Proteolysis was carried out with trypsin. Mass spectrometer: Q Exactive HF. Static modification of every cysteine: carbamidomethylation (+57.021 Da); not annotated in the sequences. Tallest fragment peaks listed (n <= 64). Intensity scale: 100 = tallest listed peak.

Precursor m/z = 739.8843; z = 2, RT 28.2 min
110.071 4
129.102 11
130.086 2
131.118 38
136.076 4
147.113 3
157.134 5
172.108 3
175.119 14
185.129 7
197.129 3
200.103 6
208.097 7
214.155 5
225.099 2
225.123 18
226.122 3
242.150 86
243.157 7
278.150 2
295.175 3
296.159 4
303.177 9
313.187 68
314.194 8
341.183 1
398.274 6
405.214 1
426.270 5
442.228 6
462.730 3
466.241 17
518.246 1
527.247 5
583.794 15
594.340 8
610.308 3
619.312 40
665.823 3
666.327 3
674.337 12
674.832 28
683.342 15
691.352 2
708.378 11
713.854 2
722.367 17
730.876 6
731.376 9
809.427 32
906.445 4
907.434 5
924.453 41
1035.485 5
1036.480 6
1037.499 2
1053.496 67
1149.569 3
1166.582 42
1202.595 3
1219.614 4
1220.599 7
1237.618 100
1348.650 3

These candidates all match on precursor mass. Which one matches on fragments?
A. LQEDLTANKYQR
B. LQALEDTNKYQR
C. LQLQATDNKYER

Candidate B. In terms of matched b and y ions, the counts are 9 for A, 19 for B and 5 for C.

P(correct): 99%
Assignments:
1237.618 y10+
242.150 b2+
313.187 b3+
1053.496 y8+
1166.582 y9+
924.453 y7+
619.312 y10++
809.427 y6+
674.832 y11-NH3++
225.123 b2-NH3+
466.241 y3+
583.794 y9++
683.342 y11++
175.119 y1+
674.337 y11-H2O++
708.378 y5+
303.177 y2+
731.376 precursor-NH3++
594.340 y4+
1220.599 y10-NH3+
185.129 int. AL
730.876 precursor-H2O++
1036.480 y8-H2O+ isotope
200.103 int. QA
398.274 a4+
442.228 int. QALE
1035.485 y8-H2O+
157.134 int. AL-CO
426.270 b4+
907.434 y7-NH3+
527.247 y8++
214.155 a2+
296.159 b3-NH3+
1219.614 y10-H2O+
136.076 imm(Y)
906.445 y7-H2O+
610.308 y10-H2O++
462.730 y7++
172.108 int. QA-CO
1348.650 y11-NH3+
295.175 b3-H2O+
691.352 y5-NH3+
405.214 y6++
518.246 y8-H2O++